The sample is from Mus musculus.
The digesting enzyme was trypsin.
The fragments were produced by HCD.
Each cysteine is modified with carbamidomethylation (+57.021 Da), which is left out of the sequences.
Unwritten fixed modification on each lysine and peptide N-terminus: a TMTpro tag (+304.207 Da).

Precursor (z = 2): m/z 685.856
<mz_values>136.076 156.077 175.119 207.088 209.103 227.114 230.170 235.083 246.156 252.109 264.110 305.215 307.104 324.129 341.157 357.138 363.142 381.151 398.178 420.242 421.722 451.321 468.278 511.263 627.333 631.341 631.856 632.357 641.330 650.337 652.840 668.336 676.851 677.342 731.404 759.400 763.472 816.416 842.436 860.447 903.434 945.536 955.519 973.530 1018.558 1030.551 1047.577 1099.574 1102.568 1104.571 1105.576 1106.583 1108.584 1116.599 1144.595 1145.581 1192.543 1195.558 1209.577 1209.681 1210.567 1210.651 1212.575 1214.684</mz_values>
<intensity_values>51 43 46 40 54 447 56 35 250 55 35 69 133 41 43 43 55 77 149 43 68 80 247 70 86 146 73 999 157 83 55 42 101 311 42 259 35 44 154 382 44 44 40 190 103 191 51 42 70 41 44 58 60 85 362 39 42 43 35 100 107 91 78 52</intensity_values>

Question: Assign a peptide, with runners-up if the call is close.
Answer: YYQTIGNHA, almost certain, 99%

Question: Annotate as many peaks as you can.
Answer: {"227.114": "y(2)", "341.157": "y(3)", "398.178": "y(4)", "511.263": "y(5)", "903.434": "y(8)", "468.278": "b(1)", "631.341": "b(2)", "759.400": "b(3)", "860.447": "b(4)", "973.530": "b(5)", "1030.551": "b(6)", "1144.595": "b(7)", "641.330": "b(8) 2+", "209.103": "y(2)-H2O", "324.129": "y(3)-NH3", "381.151": "y(4)-NH3", "842.436": "b(4)-H2O", "955.519": "b(5)-H2O", "731.404": "a(3)", "945.536": "a(5)", "1116.599": "a(7)", "676.851": "p-H2O 2+", "677.342": "p-NH3 2+", "252.109": "NH internal", "136.076": "Imm-Y", "305.215": "whole tag"}

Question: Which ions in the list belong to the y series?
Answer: y2, y3, y4, y5 and y8.